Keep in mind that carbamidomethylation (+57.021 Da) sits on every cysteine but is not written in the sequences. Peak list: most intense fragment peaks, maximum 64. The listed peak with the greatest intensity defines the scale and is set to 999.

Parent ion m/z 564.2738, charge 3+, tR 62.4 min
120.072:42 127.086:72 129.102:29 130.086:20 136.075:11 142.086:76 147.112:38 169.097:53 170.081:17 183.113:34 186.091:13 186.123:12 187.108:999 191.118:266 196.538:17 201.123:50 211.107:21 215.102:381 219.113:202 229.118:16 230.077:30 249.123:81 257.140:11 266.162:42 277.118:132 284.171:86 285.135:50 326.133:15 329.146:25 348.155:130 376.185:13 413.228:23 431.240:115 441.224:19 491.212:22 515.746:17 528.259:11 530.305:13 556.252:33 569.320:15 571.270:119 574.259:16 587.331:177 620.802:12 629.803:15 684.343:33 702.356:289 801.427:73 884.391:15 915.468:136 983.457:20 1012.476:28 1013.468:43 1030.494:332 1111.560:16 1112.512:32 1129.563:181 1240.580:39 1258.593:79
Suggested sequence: DVAFEVDNVDGVFHK (very high, 99%)
Modified residues: none | Chemical formula: C76H111N19O25 | Monoisotopic mass: 1689.7999 Da | Share of listed intensity explained: 87% | Bonds covered: 12 of 14 | Neutral mass: 1689.800 Da
Identified fragments:
129.102	y1-18
130.086	y1-17
147.112	y1
187.108	a2
191.118	internal-AF-28
201.123	internal-EV-28
211.107	internal-EV-18
215.102	b2
219.113	internal-AF
229.118	internal-EV
230.077	internal-DN
249.123	internal-FE-28
257.140	internal-FH-28
266.162	y2-18
277.118	internal-FE
284.171	y2
285.135	internal-FH
329.146	internal-VDN
348.155	internal-AFE
376.185	internal-FEV
413.228	y3-18
431.240	y3
441.224	internal-GVFH
491.212	internal-FEVD
515.746	y9^2
530.305	y4
587.331	y5
620.802	y11-18^2
629.803	y11^2
684.343	y6-18
702.356	y6
801.427	y7
915.468	y8
1012.476	y9-18
1013.468	y9-17
1030.494	y9
1111.560	y10-18
1129.563	y10
1240.580	y11-18
1258.593	y11

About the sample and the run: Organism: Sordaria macrospora. Experimental condition: strain: R19027 (wild type); genotype: wild type; genome: PRJNA391581; material: mycelium; time: 7 days; medium: BMM liquid medium; method: trypsin digestion, pH 8. Digestion enzyme: trypsin.